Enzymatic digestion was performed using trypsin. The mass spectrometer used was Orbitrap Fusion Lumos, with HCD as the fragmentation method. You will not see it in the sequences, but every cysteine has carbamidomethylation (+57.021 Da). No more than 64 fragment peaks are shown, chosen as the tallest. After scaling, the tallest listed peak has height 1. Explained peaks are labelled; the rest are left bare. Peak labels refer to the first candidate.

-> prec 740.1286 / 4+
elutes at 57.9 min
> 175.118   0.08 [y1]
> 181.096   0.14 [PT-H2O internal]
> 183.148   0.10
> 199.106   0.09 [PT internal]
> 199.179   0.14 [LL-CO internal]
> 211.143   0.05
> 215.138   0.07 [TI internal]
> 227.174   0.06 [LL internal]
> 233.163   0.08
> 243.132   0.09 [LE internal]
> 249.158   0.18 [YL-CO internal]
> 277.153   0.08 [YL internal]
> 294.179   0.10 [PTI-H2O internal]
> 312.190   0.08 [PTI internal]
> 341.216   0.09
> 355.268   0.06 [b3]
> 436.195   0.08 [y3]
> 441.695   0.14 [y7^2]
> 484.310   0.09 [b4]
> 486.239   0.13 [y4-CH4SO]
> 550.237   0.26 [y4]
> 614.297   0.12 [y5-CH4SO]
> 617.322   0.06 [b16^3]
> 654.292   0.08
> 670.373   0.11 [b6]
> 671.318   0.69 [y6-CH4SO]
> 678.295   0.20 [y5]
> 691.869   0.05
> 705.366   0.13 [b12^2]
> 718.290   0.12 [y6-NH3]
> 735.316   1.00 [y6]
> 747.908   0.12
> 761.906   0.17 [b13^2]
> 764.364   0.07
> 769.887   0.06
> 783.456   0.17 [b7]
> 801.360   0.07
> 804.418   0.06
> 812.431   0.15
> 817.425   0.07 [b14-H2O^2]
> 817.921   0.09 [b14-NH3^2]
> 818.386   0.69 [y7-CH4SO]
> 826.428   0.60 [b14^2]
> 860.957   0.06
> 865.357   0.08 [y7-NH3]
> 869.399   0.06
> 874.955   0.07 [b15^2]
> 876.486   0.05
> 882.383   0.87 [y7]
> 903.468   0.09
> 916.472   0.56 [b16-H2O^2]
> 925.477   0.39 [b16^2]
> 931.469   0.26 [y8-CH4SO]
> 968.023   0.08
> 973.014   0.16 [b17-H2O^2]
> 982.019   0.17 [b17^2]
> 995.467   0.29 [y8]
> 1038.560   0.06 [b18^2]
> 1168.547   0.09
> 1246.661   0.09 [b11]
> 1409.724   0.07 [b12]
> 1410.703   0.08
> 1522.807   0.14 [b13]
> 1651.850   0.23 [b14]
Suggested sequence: KLLEGELKDGYYLEPTILFGQNNM[Oxidation]R
Confidence in the match: 0.99
Elemental formula: C133H209N33O41S | Monoisotopic mass: 2956.5004 Da | Precursor error: -5.1 ppm | Explained intensity: 86% | Bond coverage: 17 of 24 | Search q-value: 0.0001 | Residues the ladder does not order: K1-L3, G5-E6, K8-Y11, N23-M24